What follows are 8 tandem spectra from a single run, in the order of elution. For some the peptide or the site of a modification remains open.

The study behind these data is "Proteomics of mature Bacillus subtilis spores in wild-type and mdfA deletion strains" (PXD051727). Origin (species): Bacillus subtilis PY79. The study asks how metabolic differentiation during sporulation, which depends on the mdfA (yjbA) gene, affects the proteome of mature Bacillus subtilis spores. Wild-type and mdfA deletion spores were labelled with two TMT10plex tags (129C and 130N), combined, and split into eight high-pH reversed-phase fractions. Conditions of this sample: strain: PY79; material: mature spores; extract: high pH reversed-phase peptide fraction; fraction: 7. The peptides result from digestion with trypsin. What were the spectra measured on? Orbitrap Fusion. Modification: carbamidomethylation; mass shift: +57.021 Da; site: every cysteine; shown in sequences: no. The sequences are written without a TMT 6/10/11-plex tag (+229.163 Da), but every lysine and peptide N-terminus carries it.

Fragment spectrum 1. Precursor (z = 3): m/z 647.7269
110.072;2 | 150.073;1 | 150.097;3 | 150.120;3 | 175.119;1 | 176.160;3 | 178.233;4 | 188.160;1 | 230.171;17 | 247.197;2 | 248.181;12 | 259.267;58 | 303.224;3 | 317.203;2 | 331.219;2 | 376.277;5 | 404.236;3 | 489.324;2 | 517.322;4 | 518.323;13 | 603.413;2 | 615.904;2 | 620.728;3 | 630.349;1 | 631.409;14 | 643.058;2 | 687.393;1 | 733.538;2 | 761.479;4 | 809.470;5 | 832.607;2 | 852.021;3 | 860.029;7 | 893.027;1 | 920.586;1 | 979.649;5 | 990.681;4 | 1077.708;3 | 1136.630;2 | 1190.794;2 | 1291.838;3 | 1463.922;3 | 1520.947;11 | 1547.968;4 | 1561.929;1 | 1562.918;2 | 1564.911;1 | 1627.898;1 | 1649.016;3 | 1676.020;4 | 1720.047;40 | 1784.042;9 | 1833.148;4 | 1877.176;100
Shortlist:
  TM[Oxidation]ATTLSGTVKK, 90%
Monoisotopic mass: 1940.1585 Da
Fragment ions:
110.072;2 "?" | 150.073;1 "?" | 150.097;3 "?" | 150.120;3 "?" | 175.119;1 "?" | 176.160;3 "?" | 178.233;4 "?" | 188.160;1 "?" | 230.171;17 "tag ion" | 247.197;2 "?" | 248.181;12 "?" | 259.267;58 "?" | 303.224;3 "a1" | 317.203;2 "?" | 331.219;2 "b1" | 376.277;5 "y1" | 404.236;3 "?" | 489.324;2 "?" | 517.322;4 "?" | 518.323;13 "?" | 603.413;2 "?" | 615.904;2 "?" | 620.728;3 "?" | 630.349;1 "?" | 631.409;14 "?" | 643.058;2 "?" | 687.393;1 "b5-CH4SO" | 733.538;2 "y2" | 761.479;4 "?" | 809.470;5 "?" | 832.607;2 "y3" | 852.021;3 "?" | 860.029;7 "?" | 893.027;1 "?" | 920.586;1 "?" | 979.649;5 "?" | 990.681;4 "y5" | 1077.708;3 "y6" | 1136.630;2 "?" | 1190.794;2 "y7" | 1291.838;3 "y8" | 1463.922;3 "y10" | 1520.947;11 "?" | 1547.968;4 "?" | 1561.929;1 "?" | 1562.918;2 "?" | 1564.911;1 "?" | 1627.898;1 "?" | 1649.016;3 "?" | 1676.020;4 "?" | 1720.047;40 "?" | 1784.042;9 "?" | 1833.148;4 "?" | 1877.176;100 "?"

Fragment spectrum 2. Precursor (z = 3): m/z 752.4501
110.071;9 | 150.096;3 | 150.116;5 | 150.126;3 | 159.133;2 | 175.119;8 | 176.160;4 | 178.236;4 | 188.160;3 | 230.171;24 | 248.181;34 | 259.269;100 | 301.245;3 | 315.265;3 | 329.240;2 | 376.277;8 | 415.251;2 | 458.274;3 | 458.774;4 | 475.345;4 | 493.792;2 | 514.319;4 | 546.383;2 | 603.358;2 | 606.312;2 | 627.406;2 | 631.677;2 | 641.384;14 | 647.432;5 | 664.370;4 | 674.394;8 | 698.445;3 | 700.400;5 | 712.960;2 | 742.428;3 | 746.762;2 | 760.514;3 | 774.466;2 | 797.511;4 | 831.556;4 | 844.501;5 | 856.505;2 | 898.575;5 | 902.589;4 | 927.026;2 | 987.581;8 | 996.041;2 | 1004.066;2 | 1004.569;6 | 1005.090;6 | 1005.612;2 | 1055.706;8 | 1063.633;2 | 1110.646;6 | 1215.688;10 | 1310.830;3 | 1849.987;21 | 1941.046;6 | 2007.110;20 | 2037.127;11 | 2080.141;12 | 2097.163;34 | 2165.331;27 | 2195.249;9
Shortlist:
  VHHAVAAAVEHAALTAVK via the M+2 peak, 90%
Monoisotopic mass: 2252.3159 Da
Fragment ions:
110.071;9 "immonium H" | 150.096;3 "?" | 150.116;5 "?" | 150.126;3 "?" | 159.133;2 "?" | 175.119;8 "?" | 176.160;4 "?" | 178.236;4 "?" | 188.160;3 "?" | 230.171;24 "tag ion" | 248.181;34 "?" | 259.269;100 "?" | 301.245;3 "a1" | 315.265;3 "?" | 329.240;2 "b1" | 376.277;8 "y1" | 415.251;2 "?" | 458.274;3 "b7 2+" | 458.774;4 "b7 2+ 13C" | 475.345;4 "y2" | 493.792;2 "b8 2+" | 514.319;4 "?" | 546.383;2 "y3" | 603.358;2 "b3" | 606.312;2 "?" | 627.406;2 "?" | 631.677;2 "?" | 641.384;14 "?" | 647.432;5 "y4" | 664.370;4 "?" | 674.394;8 "b4" | 698.445;3 "?" | 700.400;5 "?" | 712.960;2 "?" | 742.428;3 "?" | 746.762;2 "?" | 760.514;3 "y5" | 774.466;2 "?" | 797.511;4 "?" | 831.556;4 "y6" | 844.501;5 "b6" | 856.505;2 "?" | 898.575;5 "?" | 902.589;4 "y7" | 927.026;2 "?" | 987.581;8 "?" | 996.041;2 "?" | 1004.066;2 "?" | 1004.569;6 "?" | 1005.090;6 "?" | 1005.612;2 "?" | 1055.706;8 "?" | 1063.633;2 "?" | 1110.646;6 "?" | 1215.688;10 "?" | 1310.830;3 "?" | 1849.987;21 "?" | 1941.046;6 "?" | 2007.110;20 "?" | 2037.127;11 "?" | 2080.141;12 "?" | 2097.163;34 "?" | 2165.331;27 "?" | 2195.249;9 "?"

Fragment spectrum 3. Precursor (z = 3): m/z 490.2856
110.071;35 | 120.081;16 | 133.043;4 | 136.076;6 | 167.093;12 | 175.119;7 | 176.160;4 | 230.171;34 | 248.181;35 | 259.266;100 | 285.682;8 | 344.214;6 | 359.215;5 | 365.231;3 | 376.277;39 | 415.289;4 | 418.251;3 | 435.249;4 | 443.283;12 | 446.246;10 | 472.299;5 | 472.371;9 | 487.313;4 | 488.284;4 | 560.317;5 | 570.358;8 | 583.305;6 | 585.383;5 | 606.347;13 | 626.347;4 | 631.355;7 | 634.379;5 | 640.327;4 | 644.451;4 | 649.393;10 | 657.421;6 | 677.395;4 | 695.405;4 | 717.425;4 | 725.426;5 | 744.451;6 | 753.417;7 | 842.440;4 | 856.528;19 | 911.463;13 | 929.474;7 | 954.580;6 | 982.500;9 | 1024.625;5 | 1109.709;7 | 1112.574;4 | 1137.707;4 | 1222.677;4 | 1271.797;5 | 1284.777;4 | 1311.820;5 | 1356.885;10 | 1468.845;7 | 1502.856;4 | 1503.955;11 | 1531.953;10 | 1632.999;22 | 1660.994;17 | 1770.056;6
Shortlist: not identified

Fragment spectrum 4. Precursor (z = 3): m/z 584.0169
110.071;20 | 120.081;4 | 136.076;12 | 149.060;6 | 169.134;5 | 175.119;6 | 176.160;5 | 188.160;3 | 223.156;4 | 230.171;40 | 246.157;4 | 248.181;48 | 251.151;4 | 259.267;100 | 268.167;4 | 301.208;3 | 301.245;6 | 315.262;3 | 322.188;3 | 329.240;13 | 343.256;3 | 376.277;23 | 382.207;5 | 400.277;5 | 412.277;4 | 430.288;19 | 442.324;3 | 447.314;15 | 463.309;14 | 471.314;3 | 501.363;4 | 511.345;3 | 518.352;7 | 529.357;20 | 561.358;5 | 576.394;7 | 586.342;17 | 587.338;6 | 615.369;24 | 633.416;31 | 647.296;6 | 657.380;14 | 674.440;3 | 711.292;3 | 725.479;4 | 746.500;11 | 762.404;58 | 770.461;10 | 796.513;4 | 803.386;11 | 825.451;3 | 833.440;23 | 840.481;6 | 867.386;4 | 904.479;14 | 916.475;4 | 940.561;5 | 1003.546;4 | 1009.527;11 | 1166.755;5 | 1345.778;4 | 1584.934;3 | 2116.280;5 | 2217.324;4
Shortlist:
  ITGGGM[Oxidation]AAVIGLSK via the M+1 peak, 98%
Monoisotopic mass: 1748.0272 Da
Fragment ions:
110.071;20 "?" | 120.081;4 "?" | 136.076;12 "?" | 149.060;6 "?" | 169.134;5 "?" | 175.119;6 "?" | 176.160;5 "?" | 188.160;3 "?" | 223.156;4 "y2-H2O 2+" | 230.171;40 "tag ion" | 246.157;4 "?" | 248.181;48 "?" | 251.151;4 "?" | 259.267;100 "?" | 268.167;4 "?" | 301.208;3 "?" | 301.245;6 "?" | 315.262;3 "a1" | 322.188;3 "?" | 329.240;13 "?" | 343.256;3 "b1" | 376.277;23 "y1" | 382.207;5 "?" | 400.277;5 "?" | 412.277;4 "?" | 430.288;19 "?" | 442.324;3 "?" | 447.314;15 "?" | 463.309;14 "y2" | 471.314;3 "?" | 501.363;4 "?" | 511.345;3 "?" | 518.352;7 "?" | 529.357;20 "?" | 561.358;5 "?" | 576.394;7 "y3" | 586.342;17 "?" | 587.338;6 "?" | 615.369;24 "b5" | 633.416;31 "y4" | 647.296;6 "?" | 657.380;14 "?" | 674.440;3 "?" | 711.292;3 "?" | 725.479;4 "?" | 746.500;11 "y5" | 762.404;58 "b6" | 770.461;10 "?" | 796.513;4 "?" | 803.386;11 "?" | 825.451;3 "?" | 833.440;23 "b7" | 840.481;6 "b8-CH4SO" | 867.386;4 "?" | 904.479;14 "b8" | 916.475;4 "?" | 940.561;5 "?" | 1003.546;4 "b9" | 1009.527;11 "?" | 1166.755;5 "?" | 1345.778;4 "?" | 1584.934;3 "?" | 2116.280;5 "?" | 2217.324;4 "?"

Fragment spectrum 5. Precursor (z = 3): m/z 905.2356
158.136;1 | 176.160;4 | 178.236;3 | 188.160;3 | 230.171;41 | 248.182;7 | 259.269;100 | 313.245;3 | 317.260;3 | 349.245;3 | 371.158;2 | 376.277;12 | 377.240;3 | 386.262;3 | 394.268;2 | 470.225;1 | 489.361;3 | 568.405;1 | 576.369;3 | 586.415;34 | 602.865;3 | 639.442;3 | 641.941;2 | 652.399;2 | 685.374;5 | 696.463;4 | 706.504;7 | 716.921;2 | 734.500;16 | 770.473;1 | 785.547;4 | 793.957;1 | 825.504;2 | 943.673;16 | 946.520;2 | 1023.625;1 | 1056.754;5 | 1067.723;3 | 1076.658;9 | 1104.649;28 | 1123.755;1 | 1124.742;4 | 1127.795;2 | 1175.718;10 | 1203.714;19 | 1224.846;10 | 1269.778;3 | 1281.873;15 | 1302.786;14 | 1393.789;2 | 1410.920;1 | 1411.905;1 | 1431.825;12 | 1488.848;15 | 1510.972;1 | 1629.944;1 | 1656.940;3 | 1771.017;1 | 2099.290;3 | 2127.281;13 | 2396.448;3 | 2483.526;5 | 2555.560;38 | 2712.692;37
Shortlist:
  FKPSGEVVEGPAIKPLK via the M+1 peak, 99%
Monoisotopic mass: 2711.6761 Da
Fragment ions:
158.136;1 "?" | 176.160;4 "?" | 178.236;3 "?" | 188.160;3 "?" | 230.171;41 "tag ion" | 248.182;7 "?" | 259.269;100 "?" | 313.245;3 "?" | 317.260;3 "?" | 349.245;3 "a1" | 371.158;2 "internal PSGE" | 376.277;12 "y1" | 377.240;3 "b1" | 386.262;3 "?" | 394.268;2 "?" | 470.225;1 "internal PSGEV" | 489.361;3 "y2" | 568.405;1 "y3-H2O" | 576.369;3 "?" | 586.415;34 "y3" | 602.865;3 "?" | 639.442;3 "internal PAIK" | 641.941;2 "?" | 652.399;2 "?" | 685.374;5 "?" | 696.463;4 "?" | 706.504;7 "a2" | 716.921;2 "?" | 734.500;16 "b2" | 770.473;1 "?" | 785.547;4 "?" | 793.957;1 "?" | 825.504;2 "?" | 943.673;16 "y4" | 946.520;2 "?" | 1023.625;1 "?" | 1056.754;5 "y5" | 1067.723;3 "?" | 1076.658;9 "a6" | 1104.649;28 "b6" | 1123.755;1 "?" | 1124.742;4 "?" | 1127.795;2 "y6" | 1175.718;10 "a7" | 1203.714;19 "b7" | 1224.846;10 "y7" | 1269.778;3 "?" | 1281.873;15 "y8" | 1302.786;14 "b8" | 1393.789;2 "?" | 1410.920;1 "y9" | 1411.905;1 "?" | 1431.825;12 "b9" | 1488.848;15 "b10" | 1510.972;1 "?" | 1629.944;1 "?" | 1656.940;3 "b12" | 1771.017;1 "?" | 2099.290;3 "a14" | 2127.281;13 "b14" | 2396.448;3 "?" | 2483.526;5 "?" | 2555.560;38 "?" | 2712.692;37 "prec"

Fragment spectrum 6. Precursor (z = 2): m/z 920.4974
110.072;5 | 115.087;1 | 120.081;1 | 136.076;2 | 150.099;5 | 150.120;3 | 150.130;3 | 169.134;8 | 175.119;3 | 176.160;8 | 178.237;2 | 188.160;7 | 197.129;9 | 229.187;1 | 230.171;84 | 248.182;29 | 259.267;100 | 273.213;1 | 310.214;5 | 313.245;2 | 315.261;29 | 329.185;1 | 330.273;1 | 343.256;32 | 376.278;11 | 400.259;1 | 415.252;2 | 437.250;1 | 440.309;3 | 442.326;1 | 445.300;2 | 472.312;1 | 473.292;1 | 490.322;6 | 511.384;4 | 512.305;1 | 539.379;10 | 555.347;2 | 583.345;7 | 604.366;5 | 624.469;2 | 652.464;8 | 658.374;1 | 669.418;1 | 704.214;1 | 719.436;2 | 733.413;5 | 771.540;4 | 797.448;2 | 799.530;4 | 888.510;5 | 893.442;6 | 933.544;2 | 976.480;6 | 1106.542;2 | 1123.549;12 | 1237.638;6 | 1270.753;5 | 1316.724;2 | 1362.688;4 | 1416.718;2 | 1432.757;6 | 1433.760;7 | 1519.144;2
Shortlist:
  LPVIFM[Oxidation]CENNK via the M+1 peak, 99%
Monoisotopic mass: 1837.9836 Da
Fragment ions:
110.072;5 "?" | 115.087;1 "?" | 120.081;1 "immonium F" | 136.076;2 "?" | 150.099;5 "?" | 150.120;3 "?" | 150.130;3 "?" | 169.134;8 "?" | 175.119;3 "?" | 176.160;8 "?" | 178.237;2 "?" | 188.160;7 "?" | 197.129;9 "?" | 229.187;1 "?" | 230.171;84 "tag ion" | 248.182;29 "?" | 259.267;100 "?" | 273.213;1 "?" | 310.214;5 "internal PVI" | 313.245;2 "?" | 315.261;29 "a1" | 329.185;1 "?" | 330.273;1 "?" | 343.256;32 "b1" | 376.278;11 "y1" | 400.259;1 "?" | 415.252;2 "?" | 437.250;1 "?" | 440.309;3 "b2" | 442.326;1 "?" | 445.300;2 "?" | 472.312;1 "y2-H2O" | 473.292;1 "y2-NH3" | 490.322;6 "y2" | 511.384;4 "a3" | 512.305;1 "?" | 539.379;10 "b3" | 555.347;2 "?" | 583.345;7 "?" | 604.366;5 "y3" | 624.469;2 "a4" | 652.464;8 "b4" | 658.374;1 "?" | 669.418;1 "?" | 704.214;1 "?" | 719.436;2 "?" | 733.413;5 "y4" | 771.540;4 "a5" | 797.448;2 "?" | 799.530;4 "b5" | 888.510;5 "?" | 893.442;6 "y5" | 933.544;2 "?" | 976.480;6 "y6-CH4SO" | 1106.542;2 "?" | 1123.549;12 "y7-CH4SO" | 1237.638;6 "?" | 1270.753;5 "?" | 1316.724;2 "?" | 1362.688;4 "?" | 1416.718;2 "?" | 1432.757;6 "y10-CH4SO" | 1433.760;7 "y10-CH4SO 13C" | 1519.144;2 "?"

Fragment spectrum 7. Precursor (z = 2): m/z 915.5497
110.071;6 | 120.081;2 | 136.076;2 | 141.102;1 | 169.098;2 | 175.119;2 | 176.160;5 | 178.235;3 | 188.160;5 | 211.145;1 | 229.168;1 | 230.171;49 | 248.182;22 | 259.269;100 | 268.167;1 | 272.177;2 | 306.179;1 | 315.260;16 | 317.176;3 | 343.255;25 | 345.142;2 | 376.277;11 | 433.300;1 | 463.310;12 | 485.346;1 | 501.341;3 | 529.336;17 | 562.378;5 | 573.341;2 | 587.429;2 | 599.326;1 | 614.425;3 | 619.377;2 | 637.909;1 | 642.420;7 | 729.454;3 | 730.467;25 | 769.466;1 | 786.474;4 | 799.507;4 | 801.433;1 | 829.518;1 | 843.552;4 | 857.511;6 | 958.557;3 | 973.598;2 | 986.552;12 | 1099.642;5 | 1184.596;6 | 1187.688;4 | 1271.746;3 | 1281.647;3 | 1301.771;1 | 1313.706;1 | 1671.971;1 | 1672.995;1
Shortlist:
  IWISGAELPAVSK via the M+1 peak, 99%
Monoisotopic mass: 1828.0864 Da
Fragment ions:
110.071;6 "?" | 120.081;2 "?" | 136.076;2 "?" | 141.102;1 "?" | 169.098;2 "?" | 175.119;2 "?" | 176.160;5 "?" | 178.235;3 "?" | 188.160;5 "?" | 211.145;1 "?" | 229.168;1 "?" | 230.171;49 "tag ion" | 248.182;22 "?" | 259.269;100 "?" | 268.167;1 "internal PAV" | 272.177;2 "?" | 306.179;1 "?" | 315.260;16 "a1" | 317.176;3 "?" | 343.255;25 "b1" | 345.142;2 "internal SGAE" | 376.277;11 "y1" | 433.300;1 "?" | 463.310;12 "y2" | 485.346;1 "?" | 501.341;3 "a2" | 529.336;17 "b2" | 562.378;5 "y3" | 573.341;2 "?" | 587.429;2 "?" | 599.326;1 "?" | 614.425;3 "a3" | 619.377;2 "?" | 637.909;1 "?" | 642.420;7 "b3" | 729.454;3 "b4" | 730.467;25 "y5" | 769.466;1 "?" | 786.474;4 "b5" | 799.507;4 "?" | 801.433;1 "?" | 829.518;1 "a6" | 843.552;4 "y6" | 857.511;6 "b6" | 958.557;3 "a7" | 973.598;2 "?" | 986.552;12 "b7" | 1099.642;5 "b8" | 1184.596;6 "?" | 1187.688;4 "y10" | 1271.746;3 "?" | 1281.647;3 "?" | 1301.771;1 "?" | 1313.706;1 "?" | 1671.971;1 "?" | 1672.995;1 "?"

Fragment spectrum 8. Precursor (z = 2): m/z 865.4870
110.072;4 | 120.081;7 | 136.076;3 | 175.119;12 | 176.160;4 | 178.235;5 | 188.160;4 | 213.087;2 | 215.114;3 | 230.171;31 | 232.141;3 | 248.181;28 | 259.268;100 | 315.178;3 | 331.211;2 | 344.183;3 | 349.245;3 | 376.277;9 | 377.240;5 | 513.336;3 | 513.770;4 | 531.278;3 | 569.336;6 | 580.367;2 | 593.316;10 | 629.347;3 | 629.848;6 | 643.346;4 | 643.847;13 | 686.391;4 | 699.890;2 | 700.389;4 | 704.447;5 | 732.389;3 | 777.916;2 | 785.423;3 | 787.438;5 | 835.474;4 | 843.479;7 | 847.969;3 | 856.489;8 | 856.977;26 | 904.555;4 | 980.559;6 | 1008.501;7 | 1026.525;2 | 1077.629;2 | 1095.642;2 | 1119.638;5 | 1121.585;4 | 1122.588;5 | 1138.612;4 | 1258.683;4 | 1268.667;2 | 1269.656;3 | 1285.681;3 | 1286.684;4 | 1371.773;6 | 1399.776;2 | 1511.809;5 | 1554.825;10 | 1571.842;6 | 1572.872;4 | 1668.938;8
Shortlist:
  FTDRFELFIVGR via the M+1 peak, 99%
Monoisotopic mass: 1727.9562 Da
Fragment ions:
110.072;4 "?" | 120.081;7 "immonium F" | 136.076;3 "?" | 175.119;12 "y1" | 176.160;4 "?" | 178.235;5 "?" | 188.160;4 "?" | 213.087;2 "?" | 215.114;3 "y2-NH3" | 230.171;31 "tag ion" | 232.141;3 "y2" | 248.181;28 "?" | 259.268;100 "?" | 315.178;3 "?" | 331.211;2 "y3" | 344.183;3 "?" | 349.245;3 "a1" | 376.277;9 "?" | 377.240;5 "b1" | 513.336;3 "?" | 513.770;4 "?" | 531.278;3 "?" | 569.336;6 "?" | 580.367;2 "?" | 593.316;10 "b3" | 629.347;3 "?" | 629.848;6 "?" | 643.346;4 "b8 2+" | 643.847;13 "b8 2+ 13C" | 686.391;4 "?" | 699.890;2 "b9 2+" | 700.389;4 "b9 2+ 13C" | 704.447;5 "y6" | 732.389;3 "b4-NH3" | 777.916;2 "?" | 785.423;3 "?" | 787.438;5 "?" | 835.474;4 "?" | 843.479;7 "?" | 847.969;3 "?" | 856.489;8 "?" | 856.977;26 "?" | 904.555;4 "?" | 980.559;6 "y8" | 1008.501;7 "b6-NH3" | 1026.525;2 "?" | 1077.629;2 "?" | 1095.642;2 "?" | 1119.638;5 "y9-NH3" | 1121.585;4 "b7-NH3" | 1122.588;5 "b7-NH3 13C" | 1138.612;4 "b7" | 1258.683;4 "?" | 1268.667;2 "?" | 1269.656;3 "?" | 1285.681;3 "b8" | 1286.684;4 "b8 13C" | 1371.773;6 "?" | 1399.776;2 "?" | 1511.809;5 "?" | 1554.825;10 "?" | 1571.842;6 "?" | 1572.872;4 "?" | 1668.938;8 "?"